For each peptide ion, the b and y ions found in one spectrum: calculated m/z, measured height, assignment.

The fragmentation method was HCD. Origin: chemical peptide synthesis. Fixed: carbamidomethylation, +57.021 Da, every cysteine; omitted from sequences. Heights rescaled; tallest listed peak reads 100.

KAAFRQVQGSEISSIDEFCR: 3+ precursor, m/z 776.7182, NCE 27
175.119 12 y1
200.139 5 b2
335.150 5 y2
401.240 8 b7(2+)
465.269 18 b8(2+)
482.218 15 y3
493.780 5 b9(2+)
537.296 18 b10(2+)
574.346 2 b5
601.817 100 b11(2+)
611.261 25 y4
658.359 50 b12(2+)
701.875 27 b13(2+)
726.288 58 y5
745.392 18 b14(2+)
801.473 12 b7
801.934 5 b15(2+)
839.372 25 y6
859.447 10 b16(2+)
926.404 50 y7
929.532 10 b8
986.553 5 b9
1013.436 92 y8
1029.489 5 y17(2+)
1065.008 27 y18(2+)
1073.585 2 b10
1100.526 32 y19(2+)
1126.520 22 y9
1202.628 12 b11
1255.562 5 y10
1342.594 2 y11
1399.616 2 y12

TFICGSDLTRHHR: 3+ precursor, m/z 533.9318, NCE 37
175.119 36 y1
249.123 31 b2
312.178 6 y2
410.238 26 y6(2+)
449.237 11 y3
467.752 1 y7(2+)
511.268 1 y8(2+)
539.779 36 y9(2+)
619.794 100 y10(2+)
676.336 96 y11(2+)
749.870 5 y12(2+)

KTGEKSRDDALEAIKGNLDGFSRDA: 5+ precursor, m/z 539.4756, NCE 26
224.611 3 y4(2+)
298.145 20 y5(2+)
326.656 5 y6(2+)
361.183 5 y3
363.516 3 b10(3+)
384.170 9 y7(2+)
401.211 6 b11(3+)
440.712 3 y8(2+)
444.225 14 b12(3+)
448.215 100 y4
451.738 2 b8(2+)
467.904 5 b13(3+)
509.252 4 b9(2+)
544.770 32 b10(2+)
590.291 8 y11(2+)
595.283 34 y5
601.312 31 b11(2+)
605.318 49 b17(3+)
631.341 3 b6
643.013 22 b18(3+)
646.833 6 y12(2+)
652.305 29 y6
665.833 23 b12(2+)
681.355 16 b19(3+)
682.352 22 y13(2+)
700.362 19 b20(3+)
701.352 24 b13(2+)
746.873 13 y14(2+)
749.385 3 b21(3+)
757.894 22 b14(2+)
767.332 18 y7

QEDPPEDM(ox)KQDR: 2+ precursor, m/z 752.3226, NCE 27
175.119 2 y1
258.108 2 b2
373.135 7 b3
517.732 2 y8(2+)
566.259 100 y9(2+)
623.772 5 y10(2+)
693.335 3 y5
808.362 1 y6
1034.457 3 y8
1131.510 14 y9
1246.537 2 y10

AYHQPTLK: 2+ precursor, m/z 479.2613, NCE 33
147.113 84 y1
235.108 12 b2
260.197 19 y2
361.245 8 y3
362.211 100 y6(2+)
372.167 40 b3
443.743 16 y7(2+)
458.297 72 y4
500.225 31 b4
586.356 16 y5
698.326 8 b6
723.415 40 y6
886.478 2 y7

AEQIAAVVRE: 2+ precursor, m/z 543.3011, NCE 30
148.060 11 y1
201.087 24 b2
304.162 9 y2
322.690 2 y6(2+)
329.146 57 b3
403.230 15 y3
442.230 9 b4
443.261 3 y8(2+)
502.298 22 y4
513.267 6 b5
573.336 46 y5
584.304 2 b6
644.373 100 y6
683.372 2 b7
757.457 45 y7
885.515 23 y8

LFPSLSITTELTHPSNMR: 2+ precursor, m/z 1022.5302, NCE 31
175.119 4 y1
261.160 8 b2
306.159 1 y2
420.202 2 y3
445.245 3 b4
507.234 3 y4
558.329 2 b5
593.288 2 y10(2+)
604.287 59 y5
643.812 2 y11(2+)
645.361 3 b6
700.354 3 y12(2+)
741.346 24 y6
743.870 7 y13(2+)
758.445 2 b7
800.412 6 y14(2+)
842.394 21 y7
843.928 5 y15(2+)
892.454 100 y16(2+)
955.478 19 y8
965.988 11 y17(2+)
1084.520 17 y9
1185.568 25 y10
1286.616 60 y11
1399.700 18 y12
1440.773 4 b13
1486.732 39 y13
1599.816 6 y14
1686.848 7 y15
1783.901 15 y16

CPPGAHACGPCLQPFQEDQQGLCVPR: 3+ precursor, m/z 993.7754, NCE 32
175.119 20 y1
258.091 14 b2
272.172 92 y2
371.240 25 y3
454.679 12 b9(2+)
503.205 17 b10(2+)
531.271 35 y4
583.220 35 b11(2+)
620.261 19 b6
639.762 10 b12(2+)
644.355 11 y5
691.298 18 b7
701.376 69 y6
703.792 7 b13(2+)
787.375 28 y13(2+)
825.852 9 b15(2+)
829.435 25 y7
851.329 21 b8
908.350 23 b9
957.493 43 y8
1072.520 47 y9
1165.434 16 b11
1201.563 45 y10
1278.518 13 b12
1329.622 31 y11
1406.576 52 b13
1476.690 10 y12
1573.743 100 y13

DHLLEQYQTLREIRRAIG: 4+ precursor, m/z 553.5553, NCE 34
189.123 2 y2
253.093 90 b2
343.227 61 y6(2+)
366.177 26 b3
479.261 5 b4
492.620 2 y12(3+)
535.306 17 y13(3+)
578.320 24 y14(3+)
592.865 2 y10(2+)
608.304 4 b5
616.015 85 y15(3+)
653.709 100 y16(3+)
656.894 3 y11(2+)
699.362 2 b11(2+)
736.362 2 b6
738.426 4 y12(2+)
763.884 3 b12(2+)
802.455 4 y13(2+)
866.976 7 y14(2+)
923.518 3 y15(2+)

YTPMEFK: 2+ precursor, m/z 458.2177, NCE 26
147.113 3 y1
265.118 29 b2
294.181 11 y2
326.162 49 y5(2+)
376.686 2 y6(2+)
423.224 6 y3
554.264 7 y4
651.317 100 y5
752.365 5 y6

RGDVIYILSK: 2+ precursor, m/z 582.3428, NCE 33
147.113 40 y1
234.145 100 y2
271.158 2 b5(2+)
329.157 16 b3
347.229 38 y3
352.690 18 b6(2+)
409.232 12 b7(2+)
428.225 7 b4
460.313 8 y4
465.774 3 b8(2+)
509.290 3 b9(2+)
541.309 41 b5
623.376 5 y5
704.373 95 b6
817.457 97 b7
835.529 3 y7
930.541 53 b8
1007.577 1 y9
1017.573 18 b9